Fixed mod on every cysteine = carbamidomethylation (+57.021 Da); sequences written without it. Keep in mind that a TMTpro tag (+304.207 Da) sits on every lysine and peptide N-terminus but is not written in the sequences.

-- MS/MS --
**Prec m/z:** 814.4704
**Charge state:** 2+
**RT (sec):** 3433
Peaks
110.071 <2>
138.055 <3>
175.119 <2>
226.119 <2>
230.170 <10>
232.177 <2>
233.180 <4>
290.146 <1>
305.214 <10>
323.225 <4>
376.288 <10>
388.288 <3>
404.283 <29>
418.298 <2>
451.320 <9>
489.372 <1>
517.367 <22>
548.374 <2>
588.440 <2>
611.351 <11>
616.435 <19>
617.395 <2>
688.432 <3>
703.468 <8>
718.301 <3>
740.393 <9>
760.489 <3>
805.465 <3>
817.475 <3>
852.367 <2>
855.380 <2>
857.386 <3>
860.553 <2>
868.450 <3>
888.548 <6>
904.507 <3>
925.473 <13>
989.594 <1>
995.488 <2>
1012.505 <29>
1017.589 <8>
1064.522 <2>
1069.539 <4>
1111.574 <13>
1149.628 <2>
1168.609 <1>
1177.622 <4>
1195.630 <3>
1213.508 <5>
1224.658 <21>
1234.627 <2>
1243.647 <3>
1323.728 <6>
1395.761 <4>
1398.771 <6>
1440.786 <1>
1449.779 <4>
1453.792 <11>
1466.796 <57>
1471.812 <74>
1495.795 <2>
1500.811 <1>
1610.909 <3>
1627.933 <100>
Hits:
- VLVSGQECK (near certain)
Elemental formula: C58[13C]14H124N14[15N]4O21S | Theoretical neutral mass: 1626.9260 Da | Mass error: +0.1 ppm | Explained intensity: 58% | Bond coverage: 8 of 8 | Residues the ladder does not order: none
Assignments: 305.214 = intact tag, 376.288 = a1, 404.283 = b1, 451.320 = y1, 489.372 = a2, 517.367 = b2, 588.440 = a3, 611.351 = y2, 616.435 = b3, 703.468 = b4, 740.393 = y3, 760.489 = b5, 805.465 = precursor-H2O 2+, 860.553 = a6, 868.450 = y4, 888.548 = b6, 925.473 = y5, 989.594 = a7, 1012.505 = y6, 1017.589 = b7, 1111.574 = y7, 1149.628 = a8, 1177.622 = b8, 1224.658 = y8, 1627.933 = precursor

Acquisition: Species: Rattus norvegicus. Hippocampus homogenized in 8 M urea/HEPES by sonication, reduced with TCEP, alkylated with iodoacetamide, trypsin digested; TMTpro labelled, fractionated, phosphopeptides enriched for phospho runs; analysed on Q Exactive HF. Sample details: material: hippocampus; time: young adult (8 weeks old at start); tmt mix: ethanol gavage and water gavage rats; fraction: 9. Protease used: trypsin. MS/MS acquired on Q Exactive HF.